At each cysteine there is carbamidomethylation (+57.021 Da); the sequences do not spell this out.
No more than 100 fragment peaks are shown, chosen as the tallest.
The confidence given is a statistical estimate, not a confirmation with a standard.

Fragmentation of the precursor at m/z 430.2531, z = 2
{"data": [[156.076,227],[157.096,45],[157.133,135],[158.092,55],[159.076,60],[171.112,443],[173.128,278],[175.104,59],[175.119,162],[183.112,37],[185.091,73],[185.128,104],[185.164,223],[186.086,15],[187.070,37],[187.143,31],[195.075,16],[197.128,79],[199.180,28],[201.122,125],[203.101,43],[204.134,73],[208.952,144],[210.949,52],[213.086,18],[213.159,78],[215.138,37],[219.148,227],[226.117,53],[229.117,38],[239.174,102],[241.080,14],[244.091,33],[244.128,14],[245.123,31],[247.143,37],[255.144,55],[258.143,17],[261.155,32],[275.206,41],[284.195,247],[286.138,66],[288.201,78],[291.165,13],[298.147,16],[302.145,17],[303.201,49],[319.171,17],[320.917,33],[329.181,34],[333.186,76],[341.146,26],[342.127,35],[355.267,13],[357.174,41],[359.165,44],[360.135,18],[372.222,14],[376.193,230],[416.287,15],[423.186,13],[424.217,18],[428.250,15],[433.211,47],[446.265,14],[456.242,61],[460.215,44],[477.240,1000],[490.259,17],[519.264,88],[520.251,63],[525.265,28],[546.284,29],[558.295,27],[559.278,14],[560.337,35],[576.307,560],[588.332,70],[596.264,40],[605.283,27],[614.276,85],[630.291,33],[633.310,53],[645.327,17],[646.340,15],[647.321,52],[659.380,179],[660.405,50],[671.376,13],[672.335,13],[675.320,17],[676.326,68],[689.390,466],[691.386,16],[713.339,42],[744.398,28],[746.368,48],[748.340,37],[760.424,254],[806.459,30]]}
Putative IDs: {"VALVTGGSR": "99%"}
Chemical formula: C36H66N12O12
Calculated monoisotopic mass: 858.4923 Da
Cleavages seen: 7 of 8
Observed mass: 858.492 Da
Order not fixed by the main ion series: G7-S8
Fragment ions: 157.133 (internal AL-CO) | 158.092 (y1-NH3) | 159.076 (internal TG) | 171.112 (b2) | 173.128 (internal VT-CO) | 175.119 (y1) | 183.112 (internal VT-H2O) | 185.128 (internal AL) | 185.164 (internal LV-CO) | 201.122 (internal VT) | 213.159 (internal LV) | 245.123 (y2-NH3) | 258.143 (internal VTG) | 284.195 (b3) | 302.145 (y3-NH3) | 319.171 (y3) | 359.165 (y4-NH3) | 376.193 (y4) | 460.215 (y5-NH3) | 477.240 (y5) | 558.295 (y6-H2O) | 559.278 (y6-NH3) | 576.307 (y6) | 671.376 (y7-H2O) | 689.390 (y7) | 760.424 (y8)

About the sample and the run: The digesting enzyme was trypsin. Acquisition was done on Q Exactive.